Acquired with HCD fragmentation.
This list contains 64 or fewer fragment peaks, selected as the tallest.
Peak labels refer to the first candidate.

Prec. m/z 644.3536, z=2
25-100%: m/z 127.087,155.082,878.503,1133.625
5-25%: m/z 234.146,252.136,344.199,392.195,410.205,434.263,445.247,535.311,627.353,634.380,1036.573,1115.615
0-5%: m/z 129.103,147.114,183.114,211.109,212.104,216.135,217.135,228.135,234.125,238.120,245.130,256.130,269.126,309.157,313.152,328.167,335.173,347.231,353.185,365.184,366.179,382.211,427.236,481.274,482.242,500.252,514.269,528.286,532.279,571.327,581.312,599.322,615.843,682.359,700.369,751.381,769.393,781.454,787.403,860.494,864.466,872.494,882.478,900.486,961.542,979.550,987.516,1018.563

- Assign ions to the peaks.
  y(1) +K: 147.114
y(2) +S: 234.146
y(3) +I: 347.231
y(4) +S: 434.263
y(5) +T: 535.311
y(6) +V: 634.380
y(7) +F: 781.454
y(8) +P: 878.503
y(9) +T: 979.550
y(10) +G: 1036.573
y(11) +P: 1133.625
y(12)++ +P: 615.843
b(2) +GP: 155.082
b(3) +P: 252.136
b(4) +G: 309.157
b(5) +T: 410.205
y(1)-H2O: 129.103
y(2)-H2O: 216.135
y(8)-H2O: 860.494
y(9)-H2O: 961.542
y(9)-H2O++: 481.274
y(10)-H2O: 1018.563
y(11)-H2O: 1115.615
b(3)-H2O: 234.125
b(5)-H2O: 392.195
a(2): 127.087
a(5): 382.211
PF-CO internal: 217.135
PGT-H2O internal: 238.120
PF internal: 245.130
PGT internal: 256.130
PFV internal: 344.199
PPGT internal: 353.185
TPFV internal: 445.247
PGTPF internal: 500.252
PFVTS internal: 532.279
PGTPFV internal: 599.322

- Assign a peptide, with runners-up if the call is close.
  GPPGTPFVTSISK
Est. probability: 99%
Next best: none close

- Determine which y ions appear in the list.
  y1, y2, y3, y4, y5, y6, y7, y8, y9, y10, y11 and y12.

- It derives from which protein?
  Titin (TTN, Q8WZ42), residues 25433 to 25445.

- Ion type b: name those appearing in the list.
  b2, b3, b4 and b5.